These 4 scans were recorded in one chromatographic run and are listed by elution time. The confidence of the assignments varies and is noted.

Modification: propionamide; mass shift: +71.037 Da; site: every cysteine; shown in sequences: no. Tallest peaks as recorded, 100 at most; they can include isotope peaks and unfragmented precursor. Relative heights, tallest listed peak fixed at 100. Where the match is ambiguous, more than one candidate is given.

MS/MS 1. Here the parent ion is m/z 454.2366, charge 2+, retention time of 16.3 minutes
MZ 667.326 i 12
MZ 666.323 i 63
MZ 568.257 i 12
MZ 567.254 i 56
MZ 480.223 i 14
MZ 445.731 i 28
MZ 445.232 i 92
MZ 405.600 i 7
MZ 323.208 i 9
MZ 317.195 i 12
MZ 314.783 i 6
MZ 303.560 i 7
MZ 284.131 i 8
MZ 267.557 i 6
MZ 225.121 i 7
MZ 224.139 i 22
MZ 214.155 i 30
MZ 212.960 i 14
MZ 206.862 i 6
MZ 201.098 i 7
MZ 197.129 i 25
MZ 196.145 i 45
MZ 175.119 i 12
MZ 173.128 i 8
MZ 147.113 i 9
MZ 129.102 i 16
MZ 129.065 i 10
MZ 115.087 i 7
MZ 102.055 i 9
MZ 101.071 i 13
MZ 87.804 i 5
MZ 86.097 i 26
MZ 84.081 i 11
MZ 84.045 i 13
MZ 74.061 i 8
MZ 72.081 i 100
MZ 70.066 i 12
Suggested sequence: QIVSM(+31.99)AAR, probability 0.90
Molecular formula: C36H66N12O13S; Theoretical neutral mass: 906.4593 Da; Precursor error: -0.7 ppm; Cleavages seen: 5 of 7; Species: Bos taurus; Order not fixed by the main ion series: Q1-I2
Annotated peaks: 175.119 y1, 317.195 y3, 480.223 y4, 567.254 y5, 284.131 y5^2, 666.323 y6, 224.139 b2-H2O, 225.121 b2-NH3, 323.208 b3-H2O, 101.071 a1, 214.155 a2, 445.232 parent-H2O^2, 72.081 imm. V, 84.045 imm. Q-NH3, 86.097 imm. L/I, 445.731 parent-H2O^2 iso1, 568.257 y5 iso1, 667.326 y6 iso1

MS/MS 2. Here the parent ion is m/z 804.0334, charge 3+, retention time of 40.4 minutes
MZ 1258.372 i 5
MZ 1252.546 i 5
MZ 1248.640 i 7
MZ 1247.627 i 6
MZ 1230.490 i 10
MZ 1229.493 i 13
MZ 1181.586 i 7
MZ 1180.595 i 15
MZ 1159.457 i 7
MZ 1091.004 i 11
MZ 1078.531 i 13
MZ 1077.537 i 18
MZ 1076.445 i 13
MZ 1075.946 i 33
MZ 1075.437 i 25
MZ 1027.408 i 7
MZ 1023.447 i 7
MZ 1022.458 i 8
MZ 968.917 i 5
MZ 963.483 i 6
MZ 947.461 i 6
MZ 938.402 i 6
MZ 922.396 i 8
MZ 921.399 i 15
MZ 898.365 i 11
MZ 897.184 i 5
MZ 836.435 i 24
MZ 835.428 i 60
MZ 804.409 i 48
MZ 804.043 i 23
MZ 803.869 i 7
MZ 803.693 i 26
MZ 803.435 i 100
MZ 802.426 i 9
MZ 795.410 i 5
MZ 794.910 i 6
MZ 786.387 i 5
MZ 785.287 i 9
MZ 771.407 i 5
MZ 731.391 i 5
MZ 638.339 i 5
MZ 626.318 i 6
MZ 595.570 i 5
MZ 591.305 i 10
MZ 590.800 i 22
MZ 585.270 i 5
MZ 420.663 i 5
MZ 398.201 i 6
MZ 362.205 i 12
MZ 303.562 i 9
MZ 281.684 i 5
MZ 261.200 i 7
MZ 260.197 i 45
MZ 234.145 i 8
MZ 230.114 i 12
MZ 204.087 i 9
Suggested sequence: TQDECHIEMAPGSHAQEVDIK as its M+1 isotope, probability 0.90
Molecular formula: C99H157N29O37S2; Theoretical neutral mass: 2408.0737 Da; Cleavages seen: 9 of 20; Species: Bos taurus; Order not fixed by the main ion series: T1-Q2, D3-H6, P11-H14, Q16-D19, I20-K21
Annotated peaks: 260.197 y2, 731.391 y6, 802.426 y7, 1180.595 y11, 590.800 y11^2, 626.318 y12^2, 230.114 b2, 785.287 b6, 898.365 b7, 1027.408 b8, 1229.493 b10, 1075.437 b19^2, 803.693 parent^3, 261.200 y2 iso1, 591.305 y11^2 iso1, 803.435 y7 iso1, 1075.946 b19^2 iso1, 1076.445 b19^2 iso2, 1230.490 b10 iso1

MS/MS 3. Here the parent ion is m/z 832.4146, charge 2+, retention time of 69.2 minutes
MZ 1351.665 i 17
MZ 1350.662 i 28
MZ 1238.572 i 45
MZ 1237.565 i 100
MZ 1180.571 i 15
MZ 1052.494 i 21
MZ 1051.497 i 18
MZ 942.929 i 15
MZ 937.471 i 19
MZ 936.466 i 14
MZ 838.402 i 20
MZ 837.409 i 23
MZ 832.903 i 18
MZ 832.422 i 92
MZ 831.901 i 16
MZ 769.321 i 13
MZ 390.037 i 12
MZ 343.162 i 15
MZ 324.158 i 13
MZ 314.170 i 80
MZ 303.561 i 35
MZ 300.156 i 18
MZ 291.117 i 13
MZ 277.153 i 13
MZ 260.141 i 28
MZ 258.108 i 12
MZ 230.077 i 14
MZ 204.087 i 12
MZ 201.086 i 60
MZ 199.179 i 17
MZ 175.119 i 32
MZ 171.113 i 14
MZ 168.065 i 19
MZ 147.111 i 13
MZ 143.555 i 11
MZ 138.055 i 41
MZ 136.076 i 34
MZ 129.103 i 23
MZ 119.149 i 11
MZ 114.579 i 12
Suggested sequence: AEIIGQDVYEQ(+0.98)LER, probability 0.80; else AEIIGQ(+0.98)DVYEQLER, probability 0.10
Species: Bos taurus
Annotated peaks, assuming the first: 175.119 y1, 838.402 y6, 937.471 y7, 1052.494 y8, 1180.571 y9, 1237.565 y10, 1350.662 y11, 201.086 b2, 314.170 b3, 832.422 parent^2, 171.113 internal-IG, 343.162 internal-QDV, 136.076 imm. Y, 1238.572 y10 iso1, 1351.665 y11 iso1

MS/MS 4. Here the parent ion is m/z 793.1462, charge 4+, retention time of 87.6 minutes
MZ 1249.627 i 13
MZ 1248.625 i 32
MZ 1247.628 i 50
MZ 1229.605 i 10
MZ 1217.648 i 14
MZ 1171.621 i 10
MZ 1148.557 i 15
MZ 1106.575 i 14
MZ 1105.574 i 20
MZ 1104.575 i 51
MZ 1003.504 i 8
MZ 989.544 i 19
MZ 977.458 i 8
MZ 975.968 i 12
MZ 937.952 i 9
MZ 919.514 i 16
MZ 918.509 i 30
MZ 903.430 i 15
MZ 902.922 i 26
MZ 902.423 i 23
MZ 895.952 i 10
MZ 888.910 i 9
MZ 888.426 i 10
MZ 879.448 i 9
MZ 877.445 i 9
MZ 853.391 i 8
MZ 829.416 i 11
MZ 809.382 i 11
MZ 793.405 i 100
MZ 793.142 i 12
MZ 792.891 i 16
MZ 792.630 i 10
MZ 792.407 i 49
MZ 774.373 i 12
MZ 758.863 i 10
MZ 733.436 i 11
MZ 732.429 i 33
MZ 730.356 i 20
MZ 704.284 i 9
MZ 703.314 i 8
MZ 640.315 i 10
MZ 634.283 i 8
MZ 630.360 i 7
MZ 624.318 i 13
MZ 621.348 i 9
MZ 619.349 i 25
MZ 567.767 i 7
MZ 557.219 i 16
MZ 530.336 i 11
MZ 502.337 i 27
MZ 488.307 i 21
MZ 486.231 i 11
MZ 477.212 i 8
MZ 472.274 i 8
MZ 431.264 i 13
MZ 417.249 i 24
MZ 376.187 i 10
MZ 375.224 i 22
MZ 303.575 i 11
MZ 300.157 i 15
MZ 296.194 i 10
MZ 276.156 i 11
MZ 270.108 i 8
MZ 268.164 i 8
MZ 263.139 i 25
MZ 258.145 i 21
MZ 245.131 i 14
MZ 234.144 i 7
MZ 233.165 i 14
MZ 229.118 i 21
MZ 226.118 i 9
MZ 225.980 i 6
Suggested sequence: VPVAEGLEHSDLPDGTGEFLDAWLMLVEK as its M+2 isotope, probability 0.99
Molecular formula: C143H219N33O46S; Theoretical neutral mass: 3166.5533 Da; Cleavages seen: 16 of 28; Species: Bos taurus; Order not fixed by the main ion series: V1-V3, A4-D11, P13-D14, G17-E18, E28-K29
Annotated peaks: 276.156 y2, 375.224 y3, 488.307 y4, 619.349 y5, 732.429 y6, 918.509 y7, 989.544 y8, 1104.575 y9, 1217.648 y10, 296.194 b3, 567.767 b11^2, 1247.628 b12, 624.318 b12^2, 730.356 b14^2, 758.863 b15^2, 809.382 b16^2, 902.423 b18^2, 975.968 b19^2, 258.145 y2-H2O, 1229.605 b12-H2O, 229.118 internal-DL, 245.131 internal-LM, 268.164 internal-PVA, 270.108 internal-PDG, 300.157 internal-VAE, 376.187 internal-FLD, 486.231 internal-LDAW, 557.219 internal-PDGTGE, 733.436 y6 iso1, 902.922 b18^2 iso1, 903.430 b18^2 iso2, 919.514 y7 iso1, 1105.574 y9 iso1, 1106.575 y9 iso2, 1248.625 b12 iso1, 1249.627 b12 iso2

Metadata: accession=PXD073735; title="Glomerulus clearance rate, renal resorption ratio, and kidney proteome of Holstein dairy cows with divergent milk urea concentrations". The origin of the sample is Bos taurus. Sample details: strain: German Holstein; material: kidney cortex and medulla; medium: total mixed ration, 15% crude protein. Cleaved with trypsin. These spectra were measured on Q Exactive HF.